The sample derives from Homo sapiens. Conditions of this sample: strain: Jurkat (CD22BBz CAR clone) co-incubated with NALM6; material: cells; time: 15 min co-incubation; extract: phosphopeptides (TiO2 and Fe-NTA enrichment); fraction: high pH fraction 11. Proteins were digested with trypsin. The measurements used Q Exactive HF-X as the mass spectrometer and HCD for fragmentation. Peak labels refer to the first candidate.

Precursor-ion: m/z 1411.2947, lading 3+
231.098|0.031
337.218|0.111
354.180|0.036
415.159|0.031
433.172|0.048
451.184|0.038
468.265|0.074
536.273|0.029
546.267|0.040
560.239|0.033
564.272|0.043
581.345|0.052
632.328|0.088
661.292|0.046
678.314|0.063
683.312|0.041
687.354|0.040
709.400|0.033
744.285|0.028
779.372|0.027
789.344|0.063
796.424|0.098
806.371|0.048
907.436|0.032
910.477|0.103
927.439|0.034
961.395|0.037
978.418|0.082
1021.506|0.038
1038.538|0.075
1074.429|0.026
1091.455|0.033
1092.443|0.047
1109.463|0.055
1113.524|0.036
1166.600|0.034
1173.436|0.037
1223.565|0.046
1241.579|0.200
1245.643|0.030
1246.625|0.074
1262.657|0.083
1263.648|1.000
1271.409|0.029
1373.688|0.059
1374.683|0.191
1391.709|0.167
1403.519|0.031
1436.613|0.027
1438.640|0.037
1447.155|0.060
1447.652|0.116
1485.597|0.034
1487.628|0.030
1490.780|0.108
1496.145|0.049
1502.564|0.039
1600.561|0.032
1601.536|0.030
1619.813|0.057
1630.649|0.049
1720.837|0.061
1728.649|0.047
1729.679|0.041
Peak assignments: 231.10 is internal TE | 337.22 is y2 | 354.18 is internal QPQ | 415.16 is internal NQGD | 433.17 is b4-H2O | 451.18 is b4 | 468.27 is y3 | 536.27 is a5 | 560.24 is internal PPSYD | 564.27 is b5 | 581.35 is y4 | 632.33 is y10++ | 661.29 is b6-NH3 | 678.31 is b6 | 683.31 is internal PQQNSQ | 687.35 is y11-H2O++ | 709.40 is y5 | 789.34 is b7-NH3 | 796.42 is y6 | 806.37 is b7 | 910.48 is y7 | 961.40 is b9-NH3 | 978.42 is b9 | 1021.51 is y8-NH3 | 1038.54 is y8 | 1091.46 is b10-H2O | 1092.44 is b10-NH3 | 1109.46 is b10 | 1166.60 is y9 | 1223.57 is b11-H2O | 1241.58 is b11 | 1245.64 is y10-H2O | 1246.63 is y10-NH3 | 1263.65 is y10 | 1373.69 is y11-H2O | 1374.68 is y11-NH3 | 1391.71 is y11 | 1447.16 is y25-H3PO4++ | 1447.65 is y25-H3PO4++ isotope | 1487.63 is y25-NH3++ | 1490.78 is y12 | 1496.15 is y25++ | 1619.81 is y13
Candidate: YGTELNQGDMK[Label:2H(4)]PPSYDS[Phospho]DEGNETEVQPQQNSQLMWK[Label:2H(4)] (confidence 0.40) / YGTELNQGDMK[Label:2H(4)]PPS[Phospho]YDSDEGNETEVQPQQNSQLMWK[Label:2H(4)] (confidence 0.35) / YGTELNQGDMK[Label:2H(4)]PPSYDSDEGNET[Phospho]EVQPQQNSQLMWK[Label:2H(4)] (confidence 0.10)
From protein: Striatin (STRN, O43815)
Position in protein: 121-156
Protein's organism: Homo sapiens
Observed mass: 4230.862 Da